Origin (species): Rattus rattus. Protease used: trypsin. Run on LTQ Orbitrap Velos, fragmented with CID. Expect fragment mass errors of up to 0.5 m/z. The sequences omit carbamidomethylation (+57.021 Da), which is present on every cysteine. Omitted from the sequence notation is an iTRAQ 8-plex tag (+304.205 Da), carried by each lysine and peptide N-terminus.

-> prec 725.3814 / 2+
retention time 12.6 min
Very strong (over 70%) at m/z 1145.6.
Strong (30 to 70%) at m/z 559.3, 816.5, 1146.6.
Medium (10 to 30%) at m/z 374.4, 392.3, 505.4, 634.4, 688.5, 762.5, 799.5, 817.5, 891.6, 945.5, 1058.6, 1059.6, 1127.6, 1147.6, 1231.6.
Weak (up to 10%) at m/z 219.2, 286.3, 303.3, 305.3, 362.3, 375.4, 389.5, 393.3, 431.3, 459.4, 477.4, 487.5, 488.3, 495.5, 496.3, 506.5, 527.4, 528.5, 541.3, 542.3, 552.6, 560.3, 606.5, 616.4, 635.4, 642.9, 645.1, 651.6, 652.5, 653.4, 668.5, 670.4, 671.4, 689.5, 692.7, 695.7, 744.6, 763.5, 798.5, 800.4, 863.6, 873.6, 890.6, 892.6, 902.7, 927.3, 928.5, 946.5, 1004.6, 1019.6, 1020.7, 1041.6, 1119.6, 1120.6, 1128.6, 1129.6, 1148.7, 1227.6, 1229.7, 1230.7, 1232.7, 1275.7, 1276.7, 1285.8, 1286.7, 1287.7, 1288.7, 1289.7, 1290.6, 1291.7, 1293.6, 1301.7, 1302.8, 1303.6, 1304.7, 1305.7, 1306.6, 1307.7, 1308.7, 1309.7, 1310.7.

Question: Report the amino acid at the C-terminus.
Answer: Arginine, i.e. R.

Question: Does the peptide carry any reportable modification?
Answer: No modification to report.

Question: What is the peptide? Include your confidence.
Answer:
- SLEQEQQQR, probability 99%

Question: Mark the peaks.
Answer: 303.3 y2; 392.3 b1; 393.3 b1 iso1; 431.3 y3; 477.4 a2; 487.5 b2-H2O; 488.3 b2-H2O iso1; 505.4 b2; 506.5 b2 iso1; 559.3 y4; 560.3 y4 iso1; 606.5 a3; 616.4 b3-H2O; 634.4 b3; 635.4 b3 iso1; 670.4 y5-H2O; 671.4 y5-NH3; 688.5 y5; 689.5 y5 iso1; 744.6 b4-H2O; 762.5 b4; 763.5 b4 iso1; 798.5 y6-H2O; 799.5 y6-NH3; 800.4 y6-NH3 iso1; 816.5 y6; 817.5 y6 iso1; 873.6 b5-H2O; 891.6 b5; 892.6 b5 iso1; 945.5 y7; 946.5 y7 iso1; 1019.6 b6; 1020.7 b6 iso1; 1041.6 y8-NH3; 1058.6 y8; 1059.6 y8 iso1; 1119.6 a7; 1275.7 b8; 1276.7 b8 iso1